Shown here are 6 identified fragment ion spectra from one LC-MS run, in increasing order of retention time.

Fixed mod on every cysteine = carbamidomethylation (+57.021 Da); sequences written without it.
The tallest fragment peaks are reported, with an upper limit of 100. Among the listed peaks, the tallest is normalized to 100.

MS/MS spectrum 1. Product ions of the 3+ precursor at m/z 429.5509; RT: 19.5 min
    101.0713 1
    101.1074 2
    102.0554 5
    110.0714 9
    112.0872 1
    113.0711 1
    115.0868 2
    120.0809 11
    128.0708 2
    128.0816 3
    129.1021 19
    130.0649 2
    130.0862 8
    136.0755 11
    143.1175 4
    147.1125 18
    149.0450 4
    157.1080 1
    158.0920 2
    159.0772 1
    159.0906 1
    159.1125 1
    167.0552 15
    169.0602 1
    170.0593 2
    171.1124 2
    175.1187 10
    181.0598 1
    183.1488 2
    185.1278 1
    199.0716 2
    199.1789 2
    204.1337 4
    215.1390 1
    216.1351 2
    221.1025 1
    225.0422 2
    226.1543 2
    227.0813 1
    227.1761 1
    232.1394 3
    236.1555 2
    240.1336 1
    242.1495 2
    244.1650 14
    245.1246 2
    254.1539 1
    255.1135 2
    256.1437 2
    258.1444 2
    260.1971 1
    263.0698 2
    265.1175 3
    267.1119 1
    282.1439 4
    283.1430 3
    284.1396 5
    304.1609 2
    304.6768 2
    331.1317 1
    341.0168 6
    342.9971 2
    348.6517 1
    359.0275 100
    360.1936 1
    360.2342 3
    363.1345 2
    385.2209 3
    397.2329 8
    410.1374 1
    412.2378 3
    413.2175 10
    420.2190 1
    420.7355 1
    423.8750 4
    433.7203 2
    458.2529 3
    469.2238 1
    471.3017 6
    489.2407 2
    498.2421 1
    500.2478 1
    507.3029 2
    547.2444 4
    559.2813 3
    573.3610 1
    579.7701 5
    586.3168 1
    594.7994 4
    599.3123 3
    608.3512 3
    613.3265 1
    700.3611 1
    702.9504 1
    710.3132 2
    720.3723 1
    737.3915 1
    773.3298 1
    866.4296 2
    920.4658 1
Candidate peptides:
- KYEEETFKGR | 0.99
Mods: none
Formula: C57H87N15O19
Error: +0.5 ppm
Bonds covered: 9 of 9
Neutral mass: 1285.631 Da
Order not fixed by the main ion series: none
Labelled peaks: 101.11 (a1), 102.06 (imm E), 112.09 (imm R-NH3), 120.08 (imm F), 136.08 (imm Y), 157.11 (y1-H2O), 158.09 (y1-NH3), 175.12 (y1), 232.14 (y2), 254.15 (y4^2), 267.11 (b4-NH3^2), 304.68 (y5^2), 360.19 (y6-H2O^2), 360.23 (y3), 423.88 (precursor-NH3^3), 433.72 (y7^2), 489.24 (y8-H2O^2), 498.24 (y8^2), 507.30 (y4), 579.77 (y9^2), 608.35 (y5), 720.37 (y6-NH3), 737.39 (y6), 866.43 (y7)

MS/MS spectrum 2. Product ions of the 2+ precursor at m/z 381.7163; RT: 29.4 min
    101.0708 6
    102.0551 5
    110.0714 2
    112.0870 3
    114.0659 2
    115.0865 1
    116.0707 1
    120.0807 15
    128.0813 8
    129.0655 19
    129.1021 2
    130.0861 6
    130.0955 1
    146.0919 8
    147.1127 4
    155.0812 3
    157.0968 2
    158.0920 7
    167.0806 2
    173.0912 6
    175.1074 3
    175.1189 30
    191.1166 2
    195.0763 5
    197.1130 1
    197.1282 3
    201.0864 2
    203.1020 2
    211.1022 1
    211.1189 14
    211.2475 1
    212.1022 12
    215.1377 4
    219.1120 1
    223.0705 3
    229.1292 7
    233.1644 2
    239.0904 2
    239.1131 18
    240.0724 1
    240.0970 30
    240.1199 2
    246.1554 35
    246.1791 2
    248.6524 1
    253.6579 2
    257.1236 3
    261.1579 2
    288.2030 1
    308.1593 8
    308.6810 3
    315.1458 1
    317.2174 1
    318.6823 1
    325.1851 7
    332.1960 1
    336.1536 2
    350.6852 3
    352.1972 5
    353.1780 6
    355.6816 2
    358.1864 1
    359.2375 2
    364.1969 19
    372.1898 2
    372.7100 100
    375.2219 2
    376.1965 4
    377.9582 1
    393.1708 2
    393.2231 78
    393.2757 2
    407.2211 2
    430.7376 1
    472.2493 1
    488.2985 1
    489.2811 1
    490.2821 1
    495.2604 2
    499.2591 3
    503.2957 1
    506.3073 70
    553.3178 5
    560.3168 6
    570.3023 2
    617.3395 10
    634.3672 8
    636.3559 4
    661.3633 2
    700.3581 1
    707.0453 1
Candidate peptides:
- AGQFLAR | 0.98
Mods: none
Formula: C34H55N11O9
Error: -0.5 ppm
Bonds covered: 5 of 6
Neutral mass: 761.418 Da
Order not fixed by the main ion series: A1-G2
Labelled peaks: 101.07 (a2), 112.09 (imm R-NH3), 120.08 (imm F), 129.07 (b2), 158.09 (y1-NH3), 175.12 (y1), 229.13 (a3), 233.16 (FL-CO internal), 239.11 (b3-H2O), 240.10 (b3-NH3), 246.16 (y2), 253.66 (y4^2), 257.12 (b3), 261.16 (FL internal), 332.20 (FLA internal), 359.24 (y3), 372.71 (precursor-H2O^2), 488.30 (y4-H2O), 489.28 (y4-NH3), 499.26 (b5-H2O), 506.31 (y4), 570.30 (b6-H2O), 617.34 (y5-NH3), 634.37 (y5)

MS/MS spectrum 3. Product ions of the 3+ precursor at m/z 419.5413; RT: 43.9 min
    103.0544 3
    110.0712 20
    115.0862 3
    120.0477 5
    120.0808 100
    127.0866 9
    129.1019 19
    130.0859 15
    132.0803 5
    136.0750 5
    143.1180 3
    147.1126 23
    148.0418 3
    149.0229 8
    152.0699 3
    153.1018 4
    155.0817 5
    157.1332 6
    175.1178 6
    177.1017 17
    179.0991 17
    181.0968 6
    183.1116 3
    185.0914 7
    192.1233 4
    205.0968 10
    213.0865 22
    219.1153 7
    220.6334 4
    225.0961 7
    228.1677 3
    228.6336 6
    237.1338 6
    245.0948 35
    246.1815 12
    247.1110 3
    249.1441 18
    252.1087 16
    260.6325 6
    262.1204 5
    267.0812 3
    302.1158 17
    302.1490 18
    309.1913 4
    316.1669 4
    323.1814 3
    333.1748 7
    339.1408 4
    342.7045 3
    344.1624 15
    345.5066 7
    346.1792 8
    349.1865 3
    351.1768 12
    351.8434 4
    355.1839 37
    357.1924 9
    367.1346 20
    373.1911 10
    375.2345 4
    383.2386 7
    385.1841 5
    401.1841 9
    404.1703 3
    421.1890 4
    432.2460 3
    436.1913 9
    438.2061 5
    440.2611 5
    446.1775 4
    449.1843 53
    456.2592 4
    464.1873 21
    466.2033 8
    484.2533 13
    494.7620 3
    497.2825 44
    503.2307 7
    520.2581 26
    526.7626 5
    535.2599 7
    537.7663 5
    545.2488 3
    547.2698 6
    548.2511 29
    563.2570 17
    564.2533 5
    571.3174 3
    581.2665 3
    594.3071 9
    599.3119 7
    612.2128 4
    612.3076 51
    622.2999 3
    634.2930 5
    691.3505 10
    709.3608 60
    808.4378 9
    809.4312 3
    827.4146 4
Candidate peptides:
- FGPM[Oxidation]VPDGGHVK | 0.99
Mods: oxidation on M4
Formula: C56H85N15O16S
Error: +0.1 ppm
Bonds covered: 10 of 11
Neutral mass: 1255.602 Da
Order not fixed by the main ion series: F1-G2
Labelled peaks: 110.07 (imm H), 120.08 (imm F), 127.09 (GP-CO internal), 129.10 (y1-H2O), 130.09 (y1-NH3), 147.11 (y1), 155.08 (GP internal), 177.10 (a2), 185.09 (PD-CO internal), 192.12 (y3^2), 205.10 (b2), 213.09 (PD internal), 219.12 (M[Oxidation]V-CO internal), 220.63 (y4^2), 237.13 (HV internal), 245.09 (PM[Oxidation] internal), 246.18 (y2), 247.11 (M[Oxidation]V internal), 249.14 (y5^2), 252.11 (GGH internal), 302.12 (GPM[Oxidation] internal), 302.15 (b3), 344.16 (PM[Oxidation]V internal), 346.18 (y7-H2O^2), 351.18 (GGHV internal), 355.18 (y7^2), 367.13 (DGGH internal), 383.24 (y3), 385.18 (b4-CH4SO), 401.18 (GPM[Oxidation]V internal), 421.19 (a4), 440.26 (y4), 449.18 (b4), 464.19 (PDGGH internal), 484.25 (b5-CH4SO), 494.76 (y10-CH4SO^2), 497.28 (y5), 520.26 (a5), 526.76 (y10^2), 548.25 (b5), 563.26 (PDGGHV internal), 612.31 (y6), 691.35 (y7-H2O), 709.36 (y7)
Apparently also in the isolation window: ALREELDVADK, 3+, precursor 420.23. Ions: 333.17 (y3), 432.25 (y4), 547.27 (y5), 599.31 (b5)

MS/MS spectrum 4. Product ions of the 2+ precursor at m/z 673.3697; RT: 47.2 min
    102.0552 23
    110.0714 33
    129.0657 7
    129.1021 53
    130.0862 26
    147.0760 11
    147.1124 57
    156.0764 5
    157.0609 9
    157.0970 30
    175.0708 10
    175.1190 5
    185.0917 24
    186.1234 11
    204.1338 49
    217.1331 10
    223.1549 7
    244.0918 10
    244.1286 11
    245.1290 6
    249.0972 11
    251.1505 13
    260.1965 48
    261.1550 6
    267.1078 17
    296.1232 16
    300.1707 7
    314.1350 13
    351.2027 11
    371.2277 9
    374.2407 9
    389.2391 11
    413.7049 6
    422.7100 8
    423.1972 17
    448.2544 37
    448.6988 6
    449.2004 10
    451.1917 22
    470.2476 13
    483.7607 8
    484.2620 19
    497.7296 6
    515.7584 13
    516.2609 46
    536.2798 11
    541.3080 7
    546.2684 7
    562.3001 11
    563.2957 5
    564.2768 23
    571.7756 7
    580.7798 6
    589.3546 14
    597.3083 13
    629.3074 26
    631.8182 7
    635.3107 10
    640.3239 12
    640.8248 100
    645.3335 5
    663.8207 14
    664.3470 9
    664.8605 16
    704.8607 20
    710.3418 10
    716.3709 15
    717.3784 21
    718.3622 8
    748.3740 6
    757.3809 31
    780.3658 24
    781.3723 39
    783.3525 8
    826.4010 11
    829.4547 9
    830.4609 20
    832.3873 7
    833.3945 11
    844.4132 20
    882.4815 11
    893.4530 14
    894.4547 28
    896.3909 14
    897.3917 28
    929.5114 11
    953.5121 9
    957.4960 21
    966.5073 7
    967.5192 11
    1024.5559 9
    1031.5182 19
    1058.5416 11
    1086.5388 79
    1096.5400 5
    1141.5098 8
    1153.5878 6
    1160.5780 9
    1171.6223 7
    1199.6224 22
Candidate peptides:
- RIAAETDSIELK | 0.99
Mods: none
Formula: C57H100N16O21
Error: -0.0 ppm
Bonds covered: 6 of 11
Neutral mass: 1344.725 Da
Order not fixed by the main ion series: R1-E5, T6-D7
Labelled peaks: 102.06 (imm E), 129.10 (y1-H2O), 130.09 (y1-NH3), 147.11 (y1), 260.20 (y2), 371.23 (y3-H2O), 389.24 (y3), 413.70 (b8-H2O^2), 422.71 (b8^2), 470.25 (b9-H2O^2), 541.31 (b5), 589.35 (y5), 664.86 (precursor-NH3^2), 757.38 (b7), 826.40 (b8-H2O), 844.41 (b8), 957.50 (b9), 1058.54 (y10-H2O), 1086.54 (b10), 1171.62 (y11-H2O), 1199.62 (b11)
Apparently also in the isolation window: SPEHLAM[Oxidation]NPFGK, 2+, precursor 672.33. Ions: 185.09 (b2), 204.13 (y2), 314.14 (b3), 351.20 (y3), 448.25 (y4), 451.19 (b4), 562.30 (y5), 564.28 (b5), 635.31 (b6), 780.37 (y7), 893.45 (y8), 896.39 (b8)

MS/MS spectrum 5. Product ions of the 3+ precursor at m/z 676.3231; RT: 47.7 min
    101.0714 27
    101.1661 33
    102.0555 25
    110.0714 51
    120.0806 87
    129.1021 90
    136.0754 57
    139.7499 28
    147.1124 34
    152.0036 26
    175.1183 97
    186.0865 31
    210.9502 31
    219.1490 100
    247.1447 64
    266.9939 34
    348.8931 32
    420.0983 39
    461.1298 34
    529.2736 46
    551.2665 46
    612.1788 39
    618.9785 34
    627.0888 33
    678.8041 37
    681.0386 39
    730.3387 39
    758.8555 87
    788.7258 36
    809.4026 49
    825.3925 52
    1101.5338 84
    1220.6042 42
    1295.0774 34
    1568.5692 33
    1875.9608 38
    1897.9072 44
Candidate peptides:
- VFTYGGAETPEAM[Oxidation]KPEQR | 0.90
Mods: oxidation on M13
Formula: C88H135N23O30S
Error: +0.4 ppm
Bonds covered: 7 of 17
Neutral mass: 2025.947 Da
Order not fixed by the main ion series: V1-F2, T3-Y4, G6-E8, P10-K14, P15-Q17
Labelled peaks: 101.07 (imm Q), 102.06 (imm E), 120.08 (imm F), 136.08 (imm Y), 175.12 (y1), 186.09 (GGA internal), 219.15 (a2), 247.14 (b2), 529.27 (y4), 551.27 (y9^2), 730.34 (y13^2), 758.86 (y14^2), 825.39 (b8), 1101.53 (y9)

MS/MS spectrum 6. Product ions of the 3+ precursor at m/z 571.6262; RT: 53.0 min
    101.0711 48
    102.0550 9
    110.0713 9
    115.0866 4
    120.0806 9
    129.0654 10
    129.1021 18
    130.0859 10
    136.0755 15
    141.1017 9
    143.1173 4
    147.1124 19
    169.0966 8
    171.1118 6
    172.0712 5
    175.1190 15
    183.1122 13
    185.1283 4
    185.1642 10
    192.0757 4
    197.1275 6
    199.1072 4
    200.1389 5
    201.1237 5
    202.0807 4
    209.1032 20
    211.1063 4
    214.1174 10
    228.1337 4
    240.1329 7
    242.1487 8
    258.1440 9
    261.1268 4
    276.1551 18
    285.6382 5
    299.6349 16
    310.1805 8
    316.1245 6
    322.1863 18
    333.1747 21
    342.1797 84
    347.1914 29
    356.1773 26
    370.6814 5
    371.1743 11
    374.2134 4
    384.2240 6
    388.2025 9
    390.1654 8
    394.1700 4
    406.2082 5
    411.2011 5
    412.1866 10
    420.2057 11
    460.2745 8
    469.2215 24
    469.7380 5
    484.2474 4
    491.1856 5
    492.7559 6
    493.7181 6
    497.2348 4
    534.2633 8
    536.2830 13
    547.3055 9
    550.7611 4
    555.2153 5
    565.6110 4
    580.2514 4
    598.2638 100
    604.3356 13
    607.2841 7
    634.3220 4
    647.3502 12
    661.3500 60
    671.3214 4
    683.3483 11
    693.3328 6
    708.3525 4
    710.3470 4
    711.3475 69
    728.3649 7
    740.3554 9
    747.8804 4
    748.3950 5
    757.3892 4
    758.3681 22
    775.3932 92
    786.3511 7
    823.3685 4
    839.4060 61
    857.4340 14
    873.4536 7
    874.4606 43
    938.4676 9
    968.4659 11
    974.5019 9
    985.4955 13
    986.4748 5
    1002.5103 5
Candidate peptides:
- AHLM[Oxidation]EIQVNGGSIAEK | 0.99
Mods: oxidation on M4
Formula: C72H121N21O25S
Error: +0.3 ppm
Bonds covered: 13 of 15
Neutral mass: 1711.857 Da
Order not fixed by the main ion series: A1-H2
Labelled peaks: 101.07 (imm Q), 102.06 (imm E), 110.07 (imm H), 129.10 (y1-H2O), 130.09 (y1-NH3), 147.11 (y1), 172.07 (NG internal), 183.11 (SI-H2O internal), 185.13 (IA internal), 200.14 (QV-CO internal), 201.12 (SI internal), 202.08 (GGS internal), 209.10 (b2), 214.12 (VN internal), 228.13 (QV internal), 242.15 (IQ internal), 258.14 (y2-H2O), 261.13 (LM[Oxidation] internal), 276.16 (y2), 299.63 (b5^2), 316.12 (NGGS internal), 322.19 (b3), 347.19 (y3), 356.18 (b6^2), 388.20 (y8^2), 390.17 (LM[Oxidation]E internal), 411.20 (b7-H2O^2), 420.21 (b7^2), 460.27 (y4), 469.22 (b4), 469.74 (b8^2), 492.76 (y10-H2O^2), 534.26 (b5-CH4SO), 547.31 (y5), 580.25 (b5-H2O), 598.26 (b5), 647.35 (b6-CH4SO), 661.35 (y7), 683.35 (a6), 693.33 (b6-H2O), 710.35 (b14-H2O^2), 711.35 (b6), 757.39 (y8-H2O), 758.37 (y8-NH3), 775.39 (y8), 839.41 (b7), 857.43 (y9-NH3), 874.46 (y9), 938.47 (b8), 985.50 (y10-NH3), 1002.51 (y10)

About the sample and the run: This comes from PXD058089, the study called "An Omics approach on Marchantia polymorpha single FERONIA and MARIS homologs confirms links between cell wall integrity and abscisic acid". Biological source: Marchantia polymorpha. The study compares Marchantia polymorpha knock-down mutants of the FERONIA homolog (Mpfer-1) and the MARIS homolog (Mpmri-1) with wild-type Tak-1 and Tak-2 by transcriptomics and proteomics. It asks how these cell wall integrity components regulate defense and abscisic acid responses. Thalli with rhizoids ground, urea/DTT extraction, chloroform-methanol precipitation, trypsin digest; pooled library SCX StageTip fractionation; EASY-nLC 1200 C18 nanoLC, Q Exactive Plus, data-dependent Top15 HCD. Conditions of this sample: run type: fraction series; material: thallus with rhizoids; pooled conditions: Tak-1, Tak-2, Mpfer-1, Mpmri-1; extract: strong cation exchange fractionation; fraction: SCX fraction 8. The protease used was trypsin. Recorded with HCD fragmentation (instrument: Q Exactive Plus).